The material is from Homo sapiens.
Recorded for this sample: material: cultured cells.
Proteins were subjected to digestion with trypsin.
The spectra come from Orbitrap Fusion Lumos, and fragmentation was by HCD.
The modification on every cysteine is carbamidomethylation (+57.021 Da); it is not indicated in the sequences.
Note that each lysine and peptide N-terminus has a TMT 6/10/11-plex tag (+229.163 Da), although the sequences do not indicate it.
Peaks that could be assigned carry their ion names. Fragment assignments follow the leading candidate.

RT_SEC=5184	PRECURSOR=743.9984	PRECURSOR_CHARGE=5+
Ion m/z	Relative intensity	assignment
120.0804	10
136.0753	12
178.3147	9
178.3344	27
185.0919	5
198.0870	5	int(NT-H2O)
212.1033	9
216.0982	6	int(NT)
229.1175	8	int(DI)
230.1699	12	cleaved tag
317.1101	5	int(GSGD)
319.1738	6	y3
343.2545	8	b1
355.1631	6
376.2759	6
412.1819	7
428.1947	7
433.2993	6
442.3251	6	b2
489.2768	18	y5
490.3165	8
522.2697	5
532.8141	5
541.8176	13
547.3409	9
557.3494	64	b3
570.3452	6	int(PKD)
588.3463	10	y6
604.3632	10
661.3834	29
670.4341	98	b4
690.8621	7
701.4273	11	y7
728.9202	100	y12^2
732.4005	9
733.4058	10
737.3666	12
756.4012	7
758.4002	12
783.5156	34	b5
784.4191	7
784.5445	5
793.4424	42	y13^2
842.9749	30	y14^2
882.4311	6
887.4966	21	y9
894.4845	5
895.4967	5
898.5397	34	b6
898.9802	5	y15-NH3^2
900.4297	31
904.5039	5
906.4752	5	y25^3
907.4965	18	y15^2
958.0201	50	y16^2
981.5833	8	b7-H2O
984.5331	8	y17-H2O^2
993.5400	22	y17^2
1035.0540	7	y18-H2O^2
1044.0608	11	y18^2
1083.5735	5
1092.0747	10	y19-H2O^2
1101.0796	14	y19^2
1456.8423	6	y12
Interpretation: IVDIIDTTGSGDVNTATEVEPKDGEIVGLSGR [99%]
PTMs: only the fixed ones | Molecular formula: C153[13C]8H269N39[15N]2O58 | Precursor mass error: -0.4 ppm | Intensity explained: 69% | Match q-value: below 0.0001 | Protein: Tripeptidyl-peptidase 2 (TPP2, P29144) | Location: 64-95 | Taxon: Homo sapiens | Precursor neutral mass: 3714.956 Da | Order not shown by the fragments: T8-V13, P21-D23, G24-E25, G28-L29, S30-R32